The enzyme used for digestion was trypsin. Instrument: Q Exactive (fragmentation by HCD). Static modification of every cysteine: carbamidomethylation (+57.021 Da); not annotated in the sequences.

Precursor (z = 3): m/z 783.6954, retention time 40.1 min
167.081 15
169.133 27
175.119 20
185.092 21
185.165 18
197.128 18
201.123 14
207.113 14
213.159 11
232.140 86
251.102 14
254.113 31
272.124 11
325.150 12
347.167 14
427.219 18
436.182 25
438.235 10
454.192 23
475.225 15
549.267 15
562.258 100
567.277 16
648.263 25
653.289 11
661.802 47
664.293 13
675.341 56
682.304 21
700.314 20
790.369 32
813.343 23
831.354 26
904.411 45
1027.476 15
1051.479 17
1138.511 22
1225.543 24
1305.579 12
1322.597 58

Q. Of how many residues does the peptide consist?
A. It contains 22 residues.

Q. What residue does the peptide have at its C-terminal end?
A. Arginine [R].

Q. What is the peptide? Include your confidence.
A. ESGPTLDMPVPSSFNDISQDGR
Assignment confidence: 99%
Runners-up: none close

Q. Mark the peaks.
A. 167.081 [internal PS-18], 169.133 [internal PV-28], 175.119 [y1], 185.092 [internal PS], 197.128 [internal PV], 201.123 [internal IS], 232.140 [y2], 254.113 [internal PSS-18], 272.124 [internal PSS], 347.167 [y3], 427.219 [internal PTLD], 436.182 [internal SSFN], 454.192 [b5-18], 475.225 [y4], 562.258 [y5], 567.277 [b6-18], 648.263 [internal PSSFND], 653.289 [y12-17(2+)], 661.802 [y12(2+)], 675.341 [y6], 682.304 [b7-18], 700.314 [b7], 790.369 [y7], 813.343 [b8-18], 831.354 [b8], 904.411 [y8], 1027.476 [b10], 1051.479 [y9], 1138.511 [y10], 1225.543 [y11], 1305.579 [y12-17], 1322.597 [y12]

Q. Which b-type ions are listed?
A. b7, b8 and b10.